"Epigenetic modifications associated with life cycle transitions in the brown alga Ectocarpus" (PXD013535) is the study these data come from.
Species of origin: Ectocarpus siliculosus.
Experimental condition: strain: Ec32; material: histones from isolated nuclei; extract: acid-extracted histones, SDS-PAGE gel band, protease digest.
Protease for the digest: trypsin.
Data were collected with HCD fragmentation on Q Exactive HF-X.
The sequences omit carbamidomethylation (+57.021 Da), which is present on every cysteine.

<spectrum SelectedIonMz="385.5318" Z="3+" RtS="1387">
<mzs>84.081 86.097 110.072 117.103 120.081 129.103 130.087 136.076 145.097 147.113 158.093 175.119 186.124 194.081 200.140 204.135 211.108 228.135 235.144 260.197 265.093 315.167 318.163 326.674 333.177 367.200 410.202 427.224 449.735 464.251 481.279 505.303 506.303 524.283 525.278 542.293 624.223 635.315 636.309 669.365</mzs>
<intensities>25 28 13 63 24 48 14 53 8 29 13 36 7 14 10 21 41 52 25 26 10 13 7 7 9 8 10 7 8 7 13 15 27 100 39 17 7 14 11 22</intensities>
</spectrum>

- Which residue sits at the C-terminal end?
  That is lysine (K).

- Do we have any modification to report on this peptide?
  Nope.

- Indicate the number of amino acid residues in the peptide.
  Residue count: 11.

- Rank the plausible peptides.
  ANAHELSVEGK 99%

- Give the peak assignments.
  - 129.103: y1-H2O
- 147.113: y1
- 86.097: L/I immonium
- 84.081: K-NH3 immonium
- 204.135: y2
- 130.087: y1-NH3
- 315.167: y3-H2O
- 110.072: H immonium
- 158.093: a2
- 636.309: b6
- 333.177: y3
- 449.735: y8 2+
- 186.124: y2-H2O